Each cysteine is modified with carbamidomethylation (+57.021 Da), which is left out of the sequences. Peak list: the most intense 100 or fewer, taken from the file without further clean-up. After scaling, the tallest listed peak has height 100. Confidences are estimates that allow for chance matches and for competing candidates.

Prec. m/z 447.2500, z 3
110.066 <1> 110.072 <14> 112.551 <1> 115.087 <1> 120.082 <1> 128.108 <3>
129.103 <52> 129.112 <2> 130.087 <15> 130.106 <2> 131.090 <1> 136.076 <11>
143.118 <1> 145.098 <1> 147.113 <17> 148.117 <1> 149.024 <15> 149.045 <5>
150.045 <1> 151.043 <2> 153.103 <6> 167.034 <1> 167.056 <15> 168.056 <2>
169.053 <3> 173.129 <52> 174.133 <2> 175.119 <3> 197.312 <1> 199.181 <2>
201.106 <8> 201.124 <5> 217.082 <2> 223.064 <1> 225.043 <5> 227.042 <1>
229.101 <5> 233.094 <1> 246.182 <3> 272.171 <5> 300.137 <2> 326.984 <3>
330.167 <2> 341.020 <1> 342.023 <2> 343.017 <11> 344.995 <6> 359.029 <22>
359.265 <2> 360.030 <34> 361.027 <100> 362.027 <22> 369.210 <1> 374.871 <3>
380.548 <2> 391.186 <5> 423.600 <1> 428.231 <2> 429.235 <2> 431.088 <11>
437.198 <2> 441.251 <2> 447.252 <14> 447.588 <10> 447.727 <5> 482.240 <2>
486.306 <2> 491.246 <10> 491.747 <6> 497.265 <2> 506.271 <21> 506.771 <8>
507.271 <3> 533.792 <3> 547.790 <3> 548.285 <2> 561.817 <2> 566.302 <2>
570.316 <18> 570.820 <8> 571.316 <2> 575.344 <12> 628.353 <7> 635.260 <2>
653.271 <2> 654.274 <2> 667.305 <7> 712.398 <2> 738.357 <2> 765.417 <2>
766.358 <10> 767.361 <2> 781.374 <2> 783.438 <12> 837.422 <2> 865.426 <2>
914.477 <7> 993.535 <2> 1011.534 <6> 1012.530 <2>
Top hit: SIKPMAHSELVK
Match confidence: secure
Modifications: none; Monoisotopic mass: 1338.7330 Da; Precursor error: -3.6 ppm; Intensity explained: 48%; Species: Homo sapiens; Observed mass: 1338.728 Da
Ions assigned: 129.103 = y_1-18, 173.129 = a_2, 506.271 = y_9(2+), 570.316 = y_10(2+), 147.113 = y_1, 130.087 = y_1-17, 447.252 = parent(3+), 110.072 = Imm-H, 783.438 = y_7, 575.344 = y_5, 491.246 = b_9(2+), 447.588 = parent(3+)+i, 570.820 = y_10(2+)+i, 506.771 = y_9(2+)+i, 628.353 = b_6, 914.477 = y_8, 491.747 = b_9(2+)+i, 1011.534 = y_9, 201.124 = b_2, 246.182 = y_2, 507.271 = y_9(2+)+2i, 547.790 = b_10(2+), 653.271 = PMAHSE internal, 437.198 = PMAH internal, 712.398 = y_6, 330.167 = SEL internal, 130.106 = y_1-18+i, 571.316 = y_10(2+)+2i, 300.137 = PMA internal, 1012.530 = y_9+i, 654.274 = PMAHSE internal+i, 380.548 = y_10(3+), 174.133 = a_2+i, 359.265 = y_3, 993.535 = y_9-18, 497.265 = y_9-18(2+), 765.417 = b_7, 428.231 = KPMA internal, 482.240 = b_9-18(2+), 429.235 = SELV internal, 441.251 = parent-18(3+), 148.117 = y_1+i, 131.090 = y_1-17+i

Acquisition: Biological source: Homo sapiens. The spectra were recorded with HCD fragmentation.